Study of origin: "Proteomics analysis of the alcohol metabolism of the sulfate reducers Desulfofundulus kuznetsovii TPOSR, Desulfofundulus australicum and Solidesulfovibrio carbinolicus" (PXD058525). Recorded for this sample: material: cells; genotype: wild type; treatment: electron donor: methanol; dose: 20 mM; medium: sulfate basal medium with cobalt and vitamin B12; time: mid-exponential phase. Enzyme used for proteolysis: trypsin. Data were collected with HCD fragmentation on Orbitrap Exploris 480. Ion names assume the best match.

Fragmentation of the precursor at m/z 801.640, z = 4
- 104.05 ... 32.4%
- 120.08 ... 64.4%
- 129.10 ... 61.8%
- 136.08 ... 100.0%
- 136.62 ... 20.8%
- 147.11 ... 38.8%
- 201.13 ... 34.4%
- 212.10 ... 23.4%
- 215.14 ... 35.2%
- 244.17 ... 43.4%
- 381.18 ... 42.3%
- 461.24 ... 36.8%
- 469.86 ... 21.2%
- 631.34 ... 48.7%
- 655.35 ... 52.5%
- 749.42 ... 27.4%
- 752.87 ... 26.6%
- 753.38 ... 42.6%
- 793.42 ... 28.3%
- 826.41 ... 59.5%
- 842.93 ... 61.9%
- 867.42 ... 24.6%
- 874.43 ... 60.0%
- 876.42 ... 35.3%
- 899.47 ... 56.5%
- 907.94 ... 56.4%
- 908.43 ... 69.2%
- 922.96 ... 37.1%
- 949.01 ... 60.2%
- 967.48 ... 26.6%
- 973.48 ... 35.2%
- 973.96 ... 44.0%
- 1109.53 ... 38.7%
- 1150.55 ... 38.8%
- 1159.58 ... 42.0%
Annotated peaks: imm(Y) at 136.08, b8+ at 908.43, imm(F) at 120.08, y1-H2O+ at 129.10, y8+ at 874.43, b15++ at 826.41, b16++ at 907.94, y6+ at 631.34, b14++ iso1 at 753.38, b10+ at 1150.55, y1+ at 147.11, y4+ at 461.24, a2+ at 215.14, y2-NH3+ at 201.13, imm(M) at 104.05, b7+ at 793.42, b14++ at 752.87
Candidate sequences: {"EIIDGKHDELPEGAFYMVGDINEAVENAK": "90%"}
Modifications: none
Explained intensity: 55%
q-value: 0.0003
Source protein: ATP synthase subunit beta (atpD, A0A4P6I4U9)
Location: 440-468
Neutral mass: 3202.531 Da